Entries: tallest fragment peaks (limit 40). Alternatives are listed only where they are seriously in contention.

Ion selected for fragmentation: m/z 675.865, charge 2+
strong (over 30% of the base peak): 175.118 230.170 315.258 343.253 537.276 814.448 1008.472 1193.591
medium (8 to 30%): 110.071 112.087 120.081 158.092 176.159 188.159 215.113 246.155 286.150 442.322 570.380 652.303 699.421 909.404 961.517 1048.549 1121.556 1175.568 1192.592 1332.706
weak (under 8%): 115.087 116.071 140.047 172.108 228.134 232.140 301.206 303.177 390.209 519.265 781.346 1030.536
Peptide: (+229.16)-IVQEDFSAGR
Conf.: very strong
Other contenders: none close
Modifications: a TMT 6/10/11-plex tag on the N-terminus | Formula: C56[13C]4H96N15[15N]O19 | Share of listed intensity explained: 76% | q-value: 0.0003 | Taxon: Nematostella vectensis | Precursor neutral mass: 1349.715 Da | Residues whose order the peaks leave open: none
Labelled peaks: 112.087: imm R-NH3, 120.081: imm F, 158.092: y1-NH3, 175.118: y1, 215.113: y2-NH3, 228.134: int VQ, 230.170: intact tag, 232.140: y2, 286.150: y3-NH3, 303.177: y3, 315.258: a1, 343.253: b1, 390.209: y4, 442.322: b2, 519.265: y5-H2O, 537.276: y5, 570.380: b3, 652.303: y6, 699.421: b4, 781.346: y7, 814.448: b5, 909.404: y8, 961.517: b6, 1008.472: y9, 1030.536: b7-H2O, 1048.549: b7

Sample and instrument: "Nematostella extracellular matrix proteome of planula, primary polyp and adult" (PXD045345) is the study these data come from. Sample from Nematostella vectensis. Sample conditions: material: decellularized mesoglea (extracellular matrix). Digestion protease: trypsin. Instrument: Q Exactive.